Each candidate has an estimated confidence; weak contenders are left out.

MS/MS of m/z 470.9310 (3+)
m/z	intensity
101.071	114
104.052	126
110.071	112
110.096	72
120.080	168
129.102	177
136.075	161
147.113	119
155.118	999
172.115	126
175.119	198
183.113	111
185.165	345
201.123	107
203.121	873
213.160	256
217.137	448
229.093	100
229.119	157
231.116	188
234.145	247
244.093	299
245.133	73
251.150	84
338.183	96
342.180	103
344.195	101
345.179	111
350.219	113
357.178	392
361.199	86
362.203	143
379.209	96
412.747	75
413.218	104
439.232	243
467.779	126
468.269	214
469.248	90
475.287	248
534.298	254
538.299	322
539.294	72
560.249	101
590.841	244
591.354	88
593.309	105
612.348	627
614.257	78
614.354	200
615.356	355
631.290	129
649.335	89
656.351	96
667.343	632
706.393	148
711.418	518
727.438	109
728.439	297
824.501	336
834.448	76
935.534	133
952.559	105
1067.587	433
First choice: VMIDQLVHLQSK (prob. 0.99)
Modified residues: none; Theoretical neutral mass: 1409.7701 Da; Precursor mass error: +0.8 ppm; Bond coverage: 11 of 11; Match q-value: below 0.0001; Protein: Protein-serine/threonine kinase (TGME49_318560, A0A125YPJ8); Organism: Toxoplasma gondii; Observed mass: 1409.771 Da; Residues the ladder does not order: none
Peaks accounted for: 203.121 a2 | 612.348 y5 | 711.418 y6 | 217.137 int MI-CO | 1067.587 y9 | 357.178 int IDQ | 185.165 int LV-CO | 824.501 y7 | 244.093 int DQ | 213.160 int LV | 534.298 y9++ | 475.287 y4 | 234.145 y2 | 590.841 y10++ | 468.269 y8-NH3++ | 231.116 b2 | 129.102 y1-H2O | 229.119 int ID | 362.203 y3 | 935.534 y8-NH3 | 467.779 y8-H2O++ | 104.052 M immonium | 147.113 y1 | 101.071 Q immonium | 350.219 int LVH | 110.071 H immonium | 345.179 y3-NH3 | 201.123 int ID-CO | 952.559 y8 | 344.195 y3-H2O | 379.209 int HLQ | 656.351 y11++ | 251.150 int HL | 245.133 int MI

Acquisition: The sample comes from Toxoplasma gondii ME49. Sample conditions: strain: ME49; extract: in-gel tryptic digest. Proteins were cut into peptides with trypsin. Which instrument? Orbitrap Eclipse.